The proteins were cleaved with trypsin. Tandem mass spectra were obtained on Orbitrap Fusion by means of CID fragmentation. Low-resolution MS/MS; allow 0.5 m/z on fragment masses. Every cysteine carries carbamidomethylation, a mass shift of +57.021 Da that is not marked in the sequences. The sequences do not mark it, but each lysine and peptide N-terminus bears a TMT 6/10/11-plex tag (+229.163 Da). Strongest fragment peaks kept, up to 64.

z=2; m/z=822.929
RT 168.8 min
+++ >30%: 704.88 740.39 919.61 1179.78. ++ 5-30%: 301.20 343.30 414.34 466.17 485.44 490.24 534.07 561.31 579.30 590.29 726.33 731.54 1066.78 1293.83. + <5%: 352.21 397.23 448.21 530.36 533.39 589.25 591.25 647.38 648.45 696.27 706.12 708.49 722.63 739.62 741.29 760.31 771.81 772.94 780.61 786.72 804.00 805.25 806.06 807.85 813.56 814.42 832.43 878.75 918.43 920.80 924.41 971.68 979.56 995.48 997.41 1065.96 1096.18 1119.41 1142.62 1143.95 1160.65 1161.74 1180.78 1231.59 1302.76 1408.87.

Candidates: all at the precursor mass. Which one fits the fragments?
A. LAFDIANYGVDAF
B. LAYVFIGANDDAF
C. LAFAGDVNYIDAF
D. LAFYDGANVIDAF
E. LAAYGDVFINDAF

LAAYGDVFINDAF, listed as E.

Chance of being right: 0.99
Assignments:
b7: 919.61
b9: 1179.78
y6: 726.33
b8: 1066.78
y5-H2O: 561.31
b1: 343.30
y4: 466.17
b2: 414.34
y5: 579.30
b3: 485.44
b10: 1293.83
b4: 648.45
b11: 1408.87
y10: 1160.65
y9: 997.41
b7 13C: 920.80
b9 13C: 1180.78
y12: 1302.76
y4-H2O: 448.21
y6-H2O: 708.49
y11: 1231.59
y3: 352.21
y10-H2O: 1142.62
y9-H2O: 979.56